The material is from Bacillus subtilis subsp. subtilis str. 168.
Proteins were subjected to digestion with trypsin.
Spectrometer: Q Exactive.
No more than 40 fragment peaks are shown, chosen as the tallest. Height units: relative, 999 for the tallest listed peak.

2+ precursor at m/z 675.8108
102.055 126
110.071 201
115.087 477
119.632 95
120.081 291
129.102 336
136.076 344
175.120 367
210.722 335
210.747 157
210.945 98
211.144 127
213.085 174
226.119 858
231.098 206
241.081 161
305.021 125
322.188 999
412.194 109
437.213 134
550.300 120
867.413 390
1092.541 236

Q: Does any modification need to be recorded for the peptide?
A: No, none.

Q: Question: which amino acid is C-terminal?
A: Arginine [R].

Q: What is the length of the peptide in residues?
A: A total of 10 residues.

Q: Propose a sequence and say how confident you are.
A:
- EEPQWMLDFR (prob. 0.99)

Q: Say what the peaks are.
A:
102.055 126 a(1)
110.071 201 none
115.087 477 none
119.632 95 none
120.081 291 imm. F
129.102 336 none
136.076 344 none
175.120 367 y(1)
210.722 335 none
210.747 157 none
210.945 98 none
211.144 127 none
213.085 174 none
226.119 858 PQ internal
231.098 206 a(2)
241.081 161 b(2)-H2O
305.021 125 none
322.188 999 y(2)
412.194 109 none
437.213 134 y(3)
550.300 120 y(4)
867.413 390 y(6)
1092.541 236 y(8)

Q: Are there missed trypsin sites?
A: None were missed.

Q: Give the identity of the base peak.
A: m/z 322.188: y(2), the last 2 residues (FR), charge 1+.

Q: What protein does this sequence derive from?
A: Iron-sulfur cluster assembly protein SufB (sufB, O32162), residues 42 to 51.

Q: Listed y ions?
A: y1, y2, y3, y4, y6 and y8.